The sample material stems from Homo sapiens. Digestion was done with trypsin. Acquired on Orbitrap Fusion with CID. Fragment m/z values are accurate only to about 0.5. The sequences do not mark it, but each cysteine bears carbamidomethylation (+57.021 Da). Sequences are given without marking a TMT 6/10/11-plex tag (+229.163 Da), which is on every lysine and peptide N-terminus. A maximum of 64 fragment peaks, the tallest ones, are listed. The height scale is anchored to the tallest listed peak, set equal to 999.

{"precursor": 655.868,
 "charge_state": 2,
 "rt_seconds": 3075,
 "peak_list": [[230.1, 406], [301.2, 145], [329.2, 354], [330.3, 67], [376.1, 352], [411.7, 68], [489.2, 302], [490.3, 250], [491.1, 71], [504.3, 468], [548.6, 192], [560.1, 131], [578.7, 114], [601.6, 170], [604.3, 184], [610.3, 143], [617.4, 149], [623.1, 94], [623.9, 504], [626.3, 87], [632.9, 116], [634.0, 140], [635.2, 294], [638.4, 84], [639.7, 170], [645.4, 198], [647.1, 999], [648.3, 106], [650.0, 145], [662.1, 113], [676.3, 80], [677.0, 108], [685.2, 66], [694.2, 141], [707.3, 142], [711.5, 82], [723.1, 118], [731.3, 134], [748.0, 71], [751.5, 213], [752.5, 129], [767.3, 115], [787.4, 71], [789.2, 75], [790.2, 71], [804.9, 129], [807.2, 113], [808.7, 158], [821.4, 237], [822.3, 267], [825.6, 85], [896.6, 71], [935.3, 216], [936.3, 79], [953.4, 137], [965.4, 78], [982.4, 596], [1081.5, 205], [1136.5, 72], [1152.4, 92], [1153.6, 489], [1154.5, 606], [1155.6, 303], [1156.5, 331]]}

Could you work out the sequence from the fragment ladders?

The neutral mass of the precursor (m/z 655.868, 2+) is 1309.721 Da.

Start at 19.018 (water plus a proton) and follow the y series from the C-terminus:
y1 376.1: +357.1 = K(+229.16)
y2 490.3: +114.2 = N
y3 604.3: +114.0 = N
y5 822.3: +218.0 = tentatively A + F, or A + M(+15.99), or M + S, order unknown
y6 982.4: +160.1 = C(+57.02)
Final y -> MH+: 328.3 = V with the terminal +229.16

b-ion series, N-terminus onward, starting at 1.007 (a proton):
b1 329.2: +328.2 = V with the terminal +229.16
b2 489.2: +160.0 = C(+57.02)
b3 560.1: +70.9 = A
b4 707.3: +147.2 = F
b5 821.4: +114.1 = N
b6 935.3: +113.9 = N
Whole peptide (MH+, less water) minus the last b ion: 357.4 = K(+229.16)

It matches VCAFNNK, which is 1309.722 Da by calculation.

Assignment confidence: almost certain, 99%
Labelled peaks: {"p-H2O++": 647.1, "y6": 982.4, "b1": 329.2, "y1": 376.1, "b2": 489.2, "y5": 822.3, "y2": 490.3, "b5": 821.4, "b6": 935.3, "y3": 604.3, "a1": 301.2, "b4": 707.3, "b3": 560.1, "b6 iso1": 936.3, "y6-NH3": 965.4, "y2 iso1": 491.1, "y5++": 411.7}